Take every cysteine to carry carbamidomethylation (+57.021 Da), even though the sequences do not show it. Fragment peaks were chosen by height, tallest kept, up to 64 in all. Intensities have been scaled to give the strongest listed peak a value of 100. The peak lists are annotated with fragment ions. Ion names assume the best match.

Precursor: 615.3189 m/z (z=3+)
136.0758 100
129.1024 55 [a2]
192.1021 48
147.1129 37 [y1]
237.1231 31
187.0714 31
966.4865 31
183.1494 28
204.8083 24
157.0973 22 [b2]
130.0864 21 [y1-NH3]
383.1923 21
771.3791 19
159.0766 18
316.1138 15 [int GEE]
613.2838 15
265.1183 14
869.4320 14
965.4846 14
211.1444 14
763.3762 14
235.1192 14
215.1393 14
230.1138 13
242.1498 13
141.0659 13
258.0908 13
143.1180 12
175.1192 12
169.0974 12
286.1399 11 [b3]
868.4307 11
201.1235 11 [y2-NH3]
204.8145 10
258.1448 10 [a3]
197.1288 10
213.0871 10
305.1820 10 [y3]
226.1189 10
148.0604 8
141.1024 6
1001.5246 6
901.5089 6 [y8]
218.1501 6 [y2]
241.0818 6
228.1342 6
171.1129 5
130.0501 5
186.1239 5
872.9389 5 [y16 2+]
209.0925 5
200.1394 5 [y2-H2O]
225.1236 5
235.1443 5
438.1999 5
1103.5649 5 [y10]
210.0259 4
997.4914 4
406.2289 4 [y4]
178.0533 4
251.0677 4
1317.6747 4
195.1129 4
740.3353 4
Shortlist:
1. VGEELNVSDRPELTSAK (firm, 99%)
Modified residues: none
Elemental formula: C77H130N22O30
Calculated mass: 1842.9323 Da
Matched intensity: 24%
Bond coverage: 9 of 16
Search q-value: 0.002
Measured neutral mass: 1842.935 Da
Cleavage: one end was not made by the enzyme
Order not shown by the fragments: E4-V7, S8-D9, R10-L13

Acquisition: Proteolysis was carried out with trypsin. Acquisition instrument: Q Exactive.